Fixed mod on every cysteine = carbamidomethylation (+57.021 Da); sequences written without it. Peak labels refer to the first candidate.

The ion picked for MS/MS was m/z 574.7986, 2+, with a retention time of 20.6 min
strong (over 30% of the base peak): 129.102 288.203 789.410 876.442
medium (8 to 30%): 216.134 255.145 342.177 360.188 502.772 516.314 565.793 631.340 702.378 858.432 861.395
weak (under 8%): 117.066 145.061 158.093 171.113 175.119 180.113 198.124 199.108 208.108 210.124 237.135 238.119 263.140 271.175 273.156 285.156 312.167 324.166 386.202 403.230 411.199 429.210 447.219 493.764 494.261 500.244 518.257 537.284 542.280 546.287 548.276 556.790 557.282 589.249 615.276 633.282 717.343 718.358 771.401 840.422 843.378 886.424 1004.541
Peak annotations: 175.119 y(1) +R; 288.203 y(2) +L; 403.230 y(3) +D; 516.314 y(4) +L; 631.340 y(5) +D; 702.378 y(6) +A; 789.410 y(7) +S; 876.442 y(8) +S; 1004.541 y(9) +K; 502.772 y(9)(2+); 546.287 y(10)(2+) +S; 145.061 b(2) +GS; 273.156 b(3) +K; 360.188 b(4) +S; 447.219 b(5) +S; 518.257 b(6) +A; 633.282 b(7) +D; 861.395 b(9) +LD; 158.093 y(1)-17; 271.175 y(2)-17; 386.202 y(3)-17; 771.401 y(7)-18; 858.432 y(8)-18; 493.764 y(9)-18(2+); 494.261 y(9)-17(2+); 537.284 y(10)-18(2+); 255.145 b(3)-18; 342.177 b(4)-18; 429.210 b(5)-18; 500.244 b(6)-18; 615.276 b(7)-18; 843.378 b(9)-18; 117.066 a(2); 565.793 precursor-18(2+); 198.124 int SK-18; 216.134 int SK
Rank 1: GSKSSADLDLR (very strong, 99%)
Mods: none; Precursor mass error: -0.6 ppm; Intensity explained: 78%; Backbone bonds with an ion: 10 of 10; Neutral mass: 1147.583 Da; Residues whose order the peaks leave open: none

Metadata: Recorded for this sample: run type: standard. Peptides were fragmented with HCD. These are synthetic peptides, not a digest.